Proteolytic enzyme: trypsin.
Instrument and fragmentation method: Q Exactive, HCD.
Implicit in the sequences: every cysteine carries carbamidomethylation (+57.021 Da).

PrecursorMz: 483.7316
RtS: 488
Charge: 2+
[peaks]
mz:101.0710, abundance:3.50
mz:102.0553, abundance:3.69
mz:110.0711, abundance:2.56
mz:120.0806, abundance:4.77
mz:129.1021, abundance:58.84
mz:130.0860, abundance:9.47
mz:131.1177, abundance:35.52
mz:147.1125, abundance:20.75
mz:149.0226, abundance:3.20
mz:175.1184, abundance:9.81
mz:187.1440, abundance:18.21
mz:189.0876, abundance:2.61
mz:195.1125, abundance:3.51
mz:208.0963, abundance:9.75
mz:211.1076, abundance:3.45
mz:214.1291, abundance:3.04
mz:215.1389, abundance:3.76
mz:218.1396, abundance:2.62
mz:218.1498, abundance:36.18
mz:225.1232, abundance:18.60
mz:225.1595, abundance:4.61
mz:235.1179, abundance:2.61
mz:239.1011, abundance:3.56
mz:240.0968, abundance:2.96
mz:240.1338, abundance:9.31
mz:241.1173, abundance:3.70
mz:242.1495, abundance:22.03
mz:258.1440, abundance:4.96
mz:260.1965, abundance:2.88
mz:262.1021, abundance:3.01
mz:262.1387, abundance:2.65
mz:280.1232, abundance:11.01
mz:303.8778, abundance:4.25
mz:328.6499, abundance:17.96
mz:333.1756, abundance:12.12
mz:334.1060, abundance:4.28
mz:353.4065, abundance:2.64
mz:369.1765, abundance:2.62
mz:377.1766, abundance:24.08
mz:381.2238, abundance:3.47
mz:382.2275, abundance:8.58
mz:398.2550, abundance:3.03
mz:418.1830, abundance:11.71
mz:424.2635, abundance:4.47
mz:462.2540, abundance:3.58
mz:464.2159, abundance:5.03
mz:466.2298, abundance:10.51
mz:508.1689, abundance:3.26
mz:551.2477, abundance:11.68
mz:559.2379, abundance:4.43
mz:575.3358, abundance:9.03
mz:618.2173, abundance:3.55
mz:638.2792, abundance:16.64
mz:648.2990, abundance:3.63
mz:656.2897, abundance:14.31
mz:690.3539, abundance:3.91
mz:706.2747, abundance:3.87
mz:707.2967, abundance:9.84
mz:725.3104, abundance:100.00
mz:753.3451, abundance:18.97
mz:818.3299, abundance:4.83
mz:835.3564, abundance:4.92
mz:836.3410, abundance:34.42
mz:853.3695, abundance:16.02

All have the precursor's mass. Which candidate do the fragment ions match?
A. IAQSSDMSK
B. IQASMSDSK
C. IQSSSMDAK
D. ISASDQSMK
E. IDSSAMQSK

The answer is IQSSSMDAK, option C. b and y ions with a match: 2 for A, 4 for B, 9 for C, 2 for D and 2 for E.

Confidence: firm
Assigned peaks:
m/z 725.31: y7+
m/z 129.10: y1-H2O+
m/z 218.15: y2+
m/z 836.34: y8-NH3+
m/z 242.15: b2+
m/z 147.11: y1+
m/z 225.12: b2-NH3+
m/z 638.28: y6+
m/z 853.37: y8+
m/z 333.18: y3+
m/z 418.18: y8-H2O++
m/z 551.25: y5+
m/z 707.30: y7-H2O+
m/z 130.09: y1-NH3+
m/z 464.22: y4+
m/z 835.36: y8-H2O+
m/z 334.11: SMD internal
m/z 101.07: immonium Q
m/z 262.10: SSS internal